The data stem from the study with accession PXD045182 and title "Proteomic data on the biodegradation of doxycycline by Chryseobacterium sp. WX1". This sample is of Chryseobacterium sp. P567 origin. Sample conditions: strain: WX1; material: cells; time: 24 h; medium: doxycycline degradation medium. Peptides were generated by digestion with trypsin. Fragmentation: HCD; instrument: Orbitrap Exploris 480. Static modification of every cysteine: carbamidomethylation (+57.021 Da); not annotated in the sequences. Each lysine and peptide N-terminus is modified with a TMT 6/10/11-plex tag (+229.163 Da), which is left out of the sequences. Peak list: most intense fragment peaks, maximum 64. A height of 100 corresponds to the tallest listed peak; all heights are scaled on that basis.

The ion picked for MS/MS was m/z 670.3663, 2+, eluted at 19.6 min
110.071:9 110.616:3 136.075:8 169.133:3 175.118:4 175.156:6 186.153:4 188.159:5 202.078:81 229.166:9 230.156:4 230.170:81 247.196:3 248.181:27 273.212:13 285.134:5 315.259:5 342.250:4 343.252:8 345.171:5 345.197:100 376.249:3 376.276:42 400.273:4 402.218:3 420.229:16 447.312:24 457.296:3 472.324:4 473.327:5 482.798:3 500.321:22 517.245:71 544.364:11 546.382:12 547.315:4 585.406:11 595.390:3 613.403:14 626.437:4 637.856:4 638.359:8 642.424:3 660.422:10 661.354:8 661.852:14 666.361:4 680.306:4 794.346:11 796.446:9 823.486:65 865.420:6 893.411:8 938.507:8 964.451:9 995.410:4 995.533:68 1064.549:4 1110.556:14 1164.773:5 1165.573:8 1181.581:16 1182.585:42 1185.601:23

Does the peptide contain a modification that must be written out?
Affirmative: deamidation on N1 and deamidation on N3.

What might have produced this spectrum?
  N[Deamidated]GN[Deamidated]YNVAK, probability 99%

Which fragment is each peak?
136.075 is imm. Y, 230.170 is tag ion, 345.197 is b1, 376.276 is y1, 402.218 is b2, 447.312 is y2, 517.245 is b3, 546.382 is y3, 660.422 is y4, 661.354 is parent-H2O++, 661.852 is parent-NH3++, 680.306 is b4, 794.346 is b5, 823.486 is y5, 865.420 is a6, 893.411 is b6, 938.507 is y6, 964.451 is b7, 995.533 is y7

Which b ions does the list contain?
b1, b2, b3, b4, b5, b6 and b7.